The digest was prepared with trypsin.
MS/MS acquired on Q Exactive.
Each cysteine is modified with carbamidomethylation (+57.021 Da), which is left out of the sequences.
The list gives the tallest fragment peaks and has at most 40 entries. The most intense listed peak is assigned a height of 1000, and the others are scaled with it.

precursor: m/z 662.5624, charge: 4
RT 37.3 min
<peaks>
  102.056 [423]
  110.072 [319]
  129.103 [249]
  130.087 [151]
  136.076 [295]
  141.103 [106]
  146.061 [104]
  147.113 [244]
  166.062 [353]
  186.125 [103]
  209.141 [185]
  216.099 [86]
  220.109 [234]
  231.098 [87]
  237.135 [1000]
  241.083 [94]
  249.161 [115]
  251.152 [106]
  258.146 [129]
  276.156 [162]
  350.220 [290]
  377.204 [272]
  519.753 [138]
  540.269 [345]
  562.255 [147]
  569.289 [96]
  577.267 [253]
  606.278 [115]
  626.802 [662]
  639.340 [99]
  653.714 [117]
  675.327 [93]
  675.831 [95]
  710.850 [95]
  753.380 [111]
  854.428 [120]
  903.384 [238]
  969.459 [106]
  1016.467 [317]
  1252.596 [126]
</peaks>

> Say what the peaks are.
| m/z | ion |
|---|---|
| 147.11 | y(1) |
| 276.16 | y(2) |
| 377.20 | y(3) |
| 540.27 | y(4) |
| 639.34 | y(5) |
| 753.38 | y(6) |
| 854.43 | y(7) |
| 969.46 | y(8) |
| 237.14 | b(2) |
| 350.22 | b(3) |
| 519.75 | b(9) 2+ |
| 569.29 | b(10) 2+ |
| 1252.60 | b(11) |
| 626.80 | b(11) 2+ |
| 675.33 | b(12) 2+ |
| 710.85 | b(13) 2+ |
| 129.10 | y(1)-H2O |
| 130.09 | y(1)-NH3 |
| 258.15 | y(2)-H2O |
| 209.14 | a(2) |
| 216.10 | internal-TN |
| 231.10 | internal-TE |
| 251.15 | internal-HL |
| 102.06 | E immonium |
| 110.07 | H immonium |
| 136.08 | Y immonium |
| 675.83 | b(12) 2+ isotope |

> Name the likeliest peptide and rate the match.
VHLSDSERNVDPAEEDTNVYTEK
Probability correct: 99%

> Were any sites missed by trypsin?
1 missed: after R8.

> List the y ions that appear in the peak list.
y1, y2, y3, y4, y5, y6, y7 and y8.

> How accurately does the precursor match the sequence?
By calculation the m/z is 662.5584, which means an error of +6.0 ppm.